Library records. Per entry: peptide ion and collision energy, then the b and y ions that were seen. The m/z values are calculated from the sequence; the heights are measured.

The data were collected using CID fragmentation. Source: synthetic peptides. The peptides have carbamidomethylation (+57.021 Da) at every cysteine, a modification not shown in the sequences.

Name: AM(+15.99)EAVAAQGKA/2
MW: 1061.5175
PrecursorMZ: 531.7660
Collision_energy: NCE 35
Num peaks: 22
218.1499 4 y2
219.0798 29 b2
273.1557 1 y6++
275.1714 26 y3
322.6899 1 y7++
348.1224 26 b3
358.2085 2 y8++
403.2299 20 y4
419.1595 33 b4
474.2671 51 y5
496.2475 34 y10++
518.2279 100 b5
545.3042 85 y6
589.2650 40 b6
644.3726 56 y7
660.3021 28 b7
715.4097 42 y8
788.3607 30 b8
844.4523 84 y9
845.3822 42 b9
973.4772 1 b10
991.4877 1 y10

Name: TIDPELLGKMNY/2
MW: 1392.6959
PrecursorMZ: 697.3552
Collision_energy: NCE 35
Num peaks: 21
215.1390 10 b2
330.1660 32 b3
363.1862 1 y6++
427.1646 10 y3
427.2187 10 b4
555.2595 12 y4
556.2613 10 b5
612.2810 100 y5
646.8314 1 y11++
669.3454 26 b6
725.3651 51 y6
782.4294 56 b7
838.4492 19 y7
839.4509 12 b8
967.4918 16 y8
967.5459 16 b9
1064.5444 88 y9
1098.5863 23 b10
1179.5714 78 y10
1212.6293 6 b11
1292.6555 1 y11

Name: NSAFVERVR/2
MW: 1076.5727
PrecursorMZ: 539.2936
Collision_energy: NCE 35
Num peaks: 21
175.1190 42 y1
202.0822 51 b2
273.1194 56 b3
274.1874 35 y2
280.1692 2 y4++
329.7034 7 y5++
403.2376 47 y6++
420.1878 19 b4
430.2885 100 y3
438.7561 56 y7++
452.2378 2 b8++
482.2722 52 y8++
519.2562 11 b5
559.3311 21 y4
648.2988 8 b6
658.3995 29 y5
804.3999 37 b7
805.4679 39 y6
876.5050 19 y7
903.4683 51 b8
963.5370 1 y8

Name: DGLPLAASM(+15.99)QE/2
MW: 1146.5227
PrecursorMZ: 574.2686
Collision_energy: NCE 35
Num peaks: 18
173.0557 1 b2
276.1190 9 y2
286.1397 13 b3
383.1925 3 b4
423.1544 19 y3
496.2766 47 b5
510.1864 100 y4
567.3137 6 b6
581.2236 30 y5
638.3508 99 b7
652.2607 58 y6
725.3828 15 b8
765.3447 2 y7
862.3975 47 y8
872.4182 11 b9
975.4816 4 y9
1000.4768 15 b10
1032.5031 1 y10

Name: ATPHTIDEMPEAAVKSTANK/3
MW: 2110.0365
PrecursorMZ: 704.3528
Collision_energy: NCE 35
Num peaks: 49
204.1055 1 b4++
217.1239 1 y4++
261.1557 1 y2
270.1448 1 b3
311.1714 1 b6++
324.6874 1 y6++
332.1928 1 y3
368.6848 1 b7++
374.2216 1 y7++
407.2037 1 b4
409.7402 1 y8++
433.2061 2 b8++
433.2405 2 y4
445.2587 7 y9++
498.7264 1 b9++
508.2514 1 b5
520.2725 8 y5
547.2527 1 b10++
558.3064 18 y11++
611.7740 3 b11++
621.3355 2 b6
623.8267 8 y12++
647.2926 100 b12++
648.3675 10 y6
682.8112 8 b13++
688.3480 9 y13++
732.3454 1 b14++
736.3624 1 b7
745.8614 13 y14++
747.4359 6 y7
796.3929 1 b15++
802.4034 11 y15++
818.4730 6 y8
865.4050 2 b8
889.5101 3 y9
890.4327 1 b17++
921.4567 28 y17++
925.9513 2 b18++
969.9831 9 y18++
982.9727 2 b19++
996.4455 2 b9
1018.5527 1 y10
1093.4983 1 b10
1115.6055 4 y11
1222.5409 1 b11
1246.6460 1 y12
1293.5780 1 b12
1375.6886 1 y13
1603.7996 1 y15

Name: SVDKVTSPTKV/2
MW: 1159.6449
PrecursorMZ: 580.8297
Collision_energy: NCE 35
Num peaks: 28
187.1077 6 b2
246.1812 12 y2
265.1526 1 b5++
266.1605 1 y5++
302.1347 5 b3
347.2289 3 y3
359.1925 1 b7++
366.2185 1 y7++
407.7189 1 b8++
430.2296 21 b4
430.2660 21 y8++
444.2816 31 y4
458.2427 1 b9++
487.7795 39 y9++
522.2902 6 b10++
529.2980 35 b5
531.3137 100 y5
537.3137 3 y10++
630.3457 31 b6
632.3614 52 y6
717.3777 23 b7
731.4298 40 y7
814.4305 3 b8
859.5247 11 y8
915.4782 31 b9
974.5517 25 y9
1043.5731 3 b10
1073.6201 1 y10

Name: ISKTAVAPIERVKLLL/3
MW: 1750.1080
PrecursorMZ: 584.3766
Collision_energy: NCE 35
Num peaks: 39
201.1234 6 b2
245.1860 9 y2
251.1552 1 b5++
293.2203 1 y5++
329.2183 8 b3
336.2080 4 b7++
358.2700 6 y3
371.2709 6 y6++
430.2660 10 b4
435.7922 6 y7++
441.2764 5 b9++
486.3650 4 y4
492.3342 11 y8++
501.3031 9 b5
540.8606 76 y9++
576.3792 47 y10++
583.8482 1 b11++
600.3715 7 b6
625.9134 32 y11++
661.4319 47 y12++
671.4086 12 b7
697.4299 33 b13++
711.9557 100 y13++
741.5345 6 y6
753.9719 33 b14++
768.4614 5 b8
776.0032 28 y14++
810.5140 30 b15++
819.5193 25 y15++
870.5771 11 y7
881.5455 3 b9
983.6612 7 y8
1010.5881 1 b10
1080.7140 7 y9
1151.7511 2 y10
1166.6892 1 b11
1250.8195 1 y11
1265.7576 1 b12
1321.8566 1 y12

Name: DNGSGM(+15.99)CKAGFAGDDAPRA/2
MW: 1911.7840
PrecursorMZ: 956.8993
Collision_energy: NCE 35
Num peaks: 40
343.2088 7 y3
374.1306 1 b4
414.2459 49 y4
431.1521 1 b5
469.1787 1 b9++
524.2463 1 y11++
529.2729 23 y5
571.2237 1 b11++
578.1875 1 b6
588.2938 3 y12++
635.2530 1 b13++
644.2998 2 y6
668.3091 2 y13++
701.3213 13 y7
738.2181 5 b7
750.2799 1 b15++
770.3376 10 y15++
772.3584 21 y8
813.8536 5 y16++
834.3249 2 b17++
842.3643 21 y17++
866.3131 8 b8
899.3858 100 y18++
912.3754 18 b18++
919.4268 15 y9
937.3502 7 b9
976.4483 32 y10
994.3717 2 b10
1047.4854 29 y11
1141.4401 4 b11
1175.5803 5 y12
1212.4772 4 b12
1269.4987 2 b13
1335.6110 5 y13
1384.5256 16 b14
1482.6464 3 y14
1499.5526 25 b15
1539.6678 1 y15
1570.5897 3 b16
1683.7213 1 y17

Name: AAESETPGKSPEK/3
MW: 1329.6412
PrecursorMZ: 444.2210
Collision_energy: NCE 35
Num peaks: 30
143.0815 11 b2
147.1128 1 y1
187.1077 1 y3++
272.1241 4 b3
276.1554 1 y2
294.6712 1 y5++
323.1819 1 y6++
359.1561 1 b4
371.7083 6 y7++
373.2082 1 y3
422.2322 8 y8++
436.2114 1 b9++
460.2402 2 y4
479.7274 1 b10++
486.7535 7 y9++
488.1987 1 b5
528.2538 1 b11++
530.2695 51 y10++
588.3351 35 y5
592.7751 1 b12++
594.7908 100 y11++
630.3093 15 y12++
645.3566 1 y6
686.2991 1 b7
742.4094 1 y7
743.3206 1 b8
843.4570 1 y8
871.4156 1 b9
958.4476 1 b10
1055.5004 1 b11